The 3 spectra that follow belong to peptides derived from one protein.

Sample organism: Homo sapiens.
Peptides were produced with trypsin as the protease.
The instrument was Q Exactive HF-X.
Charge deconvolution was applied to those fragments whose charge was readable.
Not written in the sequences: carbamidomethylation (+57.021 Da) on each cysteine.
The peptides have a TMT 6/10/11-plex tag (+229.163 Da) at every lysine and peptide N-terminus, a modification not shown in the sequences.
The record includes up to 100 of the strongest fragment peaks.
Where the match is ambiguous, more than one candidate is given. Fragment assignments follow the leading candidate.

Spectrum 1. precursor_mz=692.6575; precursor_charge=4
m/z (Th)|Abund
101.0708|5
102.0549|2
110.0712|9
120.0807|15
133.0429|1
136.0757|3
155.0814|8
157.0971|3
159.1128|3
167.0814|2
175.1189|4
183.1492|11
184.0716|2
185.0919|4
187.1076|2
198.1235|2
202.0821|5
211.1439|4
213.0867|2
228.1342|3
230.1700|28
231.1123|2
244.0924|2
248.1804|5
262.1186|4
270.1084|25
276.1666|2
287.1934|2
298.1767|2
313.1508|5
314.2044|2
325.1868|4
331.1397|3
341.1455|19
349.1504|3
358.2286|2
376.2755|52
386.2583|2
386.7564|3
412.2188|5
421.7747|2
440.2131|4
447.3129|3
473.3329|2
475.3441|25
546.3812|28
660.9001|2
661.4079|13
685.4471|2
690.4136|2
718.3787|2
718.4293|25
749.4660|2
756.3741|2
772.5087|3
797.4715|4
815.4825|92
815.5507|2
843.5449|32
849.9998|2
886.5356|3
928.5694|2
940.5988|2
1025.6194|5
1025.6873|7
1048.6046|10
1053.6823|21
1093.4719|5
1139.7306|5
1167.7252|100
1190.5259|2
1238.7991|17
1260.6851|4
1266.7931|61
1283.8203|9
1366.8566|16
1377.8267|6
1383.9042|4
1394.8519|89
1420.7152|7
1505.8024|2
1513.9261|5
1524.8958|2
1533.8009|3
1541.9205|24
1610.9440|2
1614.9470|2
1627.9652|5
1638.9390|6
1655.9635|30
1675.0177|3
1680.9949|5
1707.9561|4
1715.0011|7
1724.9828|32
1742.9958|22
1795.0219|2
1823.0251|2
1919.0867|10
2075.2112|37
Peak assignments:
376.2755: y1
475.3441: y2
546.3812: y3
661.4079: y4
718.4293: y5
815.4825: y6
928.5694: y7
1025.6194: y8
287.1934: b1
358.2286: b2
772.5087: b4
386.7564: b4²⁺
843.5449: b5
940.5988: b6
1053.6823: b7
1167.7252: b8
1266.7931: b9
1394.8519: b10
1541.9205: b11
1655.9635: b12
1742.9958: b13
797.4715: y6-H2O
1377.8267: b10-NH3
1524.8958: b11-NH3
1638.9390: b12-NH3
1724.9828: b13-H2O
1823.0251: b14-NH3
815.5507: a5
1025.6873: a7
1139.7306: a8
1238.7991: a9
1366.8566: a10
1513.9261: a11
1627.9652: a12
1715.0011: a13
155.0814: internal PG
157.0971: internal SP-CO
167.0814: internal SP-H2O
183.1492: internal PL-CO
184.0716: internal NS-H2O
185.0919: internal SP
202.0821: internal NS
211.1439: internal PL
228.1342: internal LN
244.0924: internal GDA
262.1186: internal FN
270.1084: internal PGD
298.1767: internal SPL
325.1868: internal PLN
331.1397: internal FNS-H2O
341.1455: internal PGDA
349.1504: internal FNS
412.2188: internal NSPL
440.2131: internal PGDAV
101.0708: imm(Q)
120.0807: imm(F)
230.1700: intact tag
Interpretation: GAGKAPLNVQFNSPLPGDAVK
Confidence: secure, 99%

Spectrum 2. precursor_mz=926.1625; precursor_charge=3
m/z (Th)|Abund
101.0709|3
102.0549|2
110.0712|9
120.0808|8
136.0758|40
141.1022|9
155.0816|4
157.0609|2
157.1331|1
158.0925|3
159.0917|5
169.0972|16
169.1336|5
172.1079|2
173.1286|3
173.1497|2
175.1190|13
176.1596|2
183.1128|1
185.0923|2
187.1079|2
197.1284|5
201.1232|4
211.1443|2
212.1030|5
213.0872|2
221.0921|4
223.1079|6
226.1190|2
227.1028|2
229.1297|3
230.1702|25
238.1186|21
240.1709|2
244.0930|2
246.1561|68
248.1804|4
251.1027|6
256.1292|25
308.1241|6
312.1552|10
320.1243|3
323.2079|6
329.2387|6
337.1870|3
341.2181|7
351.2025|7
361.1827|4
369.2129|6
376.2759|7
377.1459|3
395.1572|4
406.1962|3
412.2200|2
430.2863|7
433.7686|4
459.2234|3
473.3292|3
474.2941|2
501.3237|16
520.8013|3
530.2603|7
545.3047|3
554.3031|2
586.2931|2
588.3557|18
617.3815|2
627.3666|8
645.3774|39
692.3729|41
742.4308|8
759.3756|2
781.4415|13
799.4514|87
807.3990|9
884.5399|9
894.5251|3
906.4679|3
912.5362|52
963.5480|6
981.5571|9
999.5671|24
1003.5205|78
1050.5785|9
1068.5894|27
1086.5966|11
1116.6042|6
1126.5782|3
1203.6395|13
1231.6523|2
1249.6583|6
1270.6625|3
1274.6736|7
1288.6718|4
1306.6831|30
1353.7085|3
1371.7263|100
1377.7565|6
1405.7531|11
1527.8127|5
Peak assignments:
175.1190: y1
246.1561: y2
361.1827: y3
545.3047: y5
692.3729: y6
807.3990: y7
906.4679: y8
1003.5205: y9
1116.6042: y10
1203.6395: y11
1274.6736: y12
1371.7263: y13
1527.8127: y15
329.2387: b1
430.2863: b2
501.3237: b3
588.3557: b4
645.3774: b5
742.4308: b6
799.4514: b7
912.5362: b8
999.5671: b9
1086.5966: b10
1249.6583: b11
1306.6831: b12
1405.7531: b13
158.0925: y1-NH3
229.1297: y2-NH3
1353.7085: y13-H2O
627.3666: b5-H2O
781.4415: b7-H2O
894.5251: b8-H2O
981.5571: b9-H2O
1068.5894: b10-H2O
1231.6523: b11-H2O
1288.6718: b12-H2O
473.3292: a3
617.3815: a5
884.5399: a8
1377.7565: a13
141.1022: internal PA-CO
155.0816: internal GP
169.0972: internal PA
169.1336: internal VP-CO
173.1286: internal LS-CO
183.1128: internal LS-H2O
197.1284: internal VP
201.1232: internal LS
211.1443: internal LP
212.1030: internal GPG
221.0921: internal YG
223.1079: internal SY-CO
238.1186: internal PAS-H2O
251.1027: internal SY
256.1292: internal PAS
308.1241: internal SYG
312.1552: internal PVD
369.2129: internal PASL
395.1572: internal SSYG
459.2234: internal PVDF
530.2603: internal PVDFA
120.0808: imm(F)
136.0758: imm(Y)
230.1702: intact tag
Interpretation: VTASGPGLSSYGVPASLPVDFAIDAR
Confidence: secure, 99%

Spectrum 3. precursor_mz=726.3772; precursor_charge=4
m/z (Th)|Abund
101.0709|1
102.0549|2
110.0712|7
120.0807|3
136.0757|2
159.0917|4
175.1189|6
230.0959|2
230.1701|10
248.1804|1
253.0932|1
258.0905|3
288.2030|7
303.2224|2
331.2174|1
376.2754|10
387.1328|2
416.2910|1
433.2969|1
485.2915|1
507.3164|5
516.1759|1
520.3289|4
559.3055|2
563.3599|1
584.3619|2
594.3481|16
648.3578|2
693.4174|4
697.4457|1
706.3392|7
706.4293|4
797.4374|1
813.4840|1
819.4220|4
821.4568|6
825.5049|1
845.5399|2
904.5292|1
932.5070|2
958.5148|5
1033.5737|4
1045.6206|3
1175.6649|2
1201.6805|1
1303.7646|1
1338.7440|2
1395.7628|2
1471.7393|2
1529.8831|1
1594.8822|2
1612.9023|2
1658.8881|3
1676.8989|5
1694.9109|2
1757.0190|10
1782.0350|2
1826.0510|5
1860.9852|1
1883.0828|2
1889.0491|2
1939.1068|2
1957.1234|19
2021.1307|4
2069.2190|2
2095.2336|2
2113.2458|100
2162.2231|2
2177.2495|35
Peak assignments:
376.2754: y1
507.3164: y2
594.3481: y3
693.4174: y4
559.3055: b4
706.3392: b5
819.4220: b6
932.5070: b7
1201.6805: b10
1338.7440: b11
1395.7628: b12
797.4374: b14²⁺
1694.9109: b15
1676.8989: b15-H2O
102.0549: imm(E)
110.0712: imm(H)
230.1701: intact tag
Interpretation: AGSNM(ox)LLIGVHGPTTPCEEVSMK
Confidence: secure, 99%

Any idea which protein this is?
Filamin-B (FLNB, O75369).